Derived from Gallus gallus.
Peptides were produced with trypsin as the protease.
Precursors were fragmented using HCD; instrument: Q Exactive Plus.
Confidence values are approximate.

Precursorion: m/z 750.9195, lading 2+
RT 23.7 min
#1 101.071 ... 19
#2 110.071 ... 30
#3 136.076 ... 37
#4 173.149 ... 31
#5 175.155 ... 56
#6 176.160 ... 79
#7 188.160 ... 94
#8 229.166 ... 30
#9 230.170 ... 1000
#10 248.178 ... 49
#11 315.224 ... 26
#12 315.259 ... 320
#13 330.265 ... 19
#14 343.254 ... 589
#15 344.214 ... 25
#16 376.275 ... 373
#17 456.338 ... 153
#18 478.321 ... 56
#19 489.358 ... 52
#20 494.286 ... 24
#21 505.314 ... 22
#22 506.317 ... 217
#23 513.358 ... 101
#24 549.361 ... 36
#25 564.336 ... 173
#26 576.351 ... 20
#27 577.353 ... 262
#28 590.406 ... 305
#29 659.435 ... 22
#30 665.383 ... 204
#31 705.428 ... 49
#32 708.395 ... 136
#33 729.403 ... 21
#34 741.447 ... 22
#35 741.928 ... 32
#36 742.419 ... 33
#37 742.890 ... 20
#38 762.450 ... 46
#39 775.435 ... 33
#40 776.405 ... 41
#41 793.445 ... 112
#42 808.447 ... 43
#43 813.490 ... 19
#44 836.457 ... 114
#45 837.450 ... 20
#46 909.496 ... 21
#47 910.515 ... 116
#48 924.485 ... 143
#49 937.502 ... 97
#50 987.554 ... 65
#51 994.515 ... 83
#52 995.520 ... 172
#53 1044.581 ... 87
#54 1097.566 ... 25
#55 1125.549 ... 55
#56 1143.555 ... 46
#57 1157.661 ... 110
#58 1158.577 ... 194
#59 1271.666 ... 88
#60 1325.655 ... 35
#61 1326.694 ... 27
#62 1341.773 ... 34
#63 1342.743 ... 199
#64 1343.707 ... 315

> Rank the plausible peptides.
  [TMT6plex]-LYAMQTGMK[TMT6plex], secure

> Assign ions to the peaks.
376.275 y1 | 564.336 y3 | 665.383 y4 | 793.445 y5 | 924.485 y6 | 995.520 y7 | 1158.577 y8 | 343.254 b1 | 506.317 b2 | 577.353 b3 | 708.395 b4 | 836.457 b5 | 937.502 b6 | 994.515 b7 | 1125.549 b8 | 775.435 y5-H2O | 315.259 a1 | 478.321 a2 | 549.361 a3 | 1097.566 a8 | 101.071 imm. Q | 136.076 imm. Y | 230.170 tag ion

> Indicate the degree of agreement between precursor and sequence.
With a calculated m/z of 750.9196, the error comes to -0.1 ppm.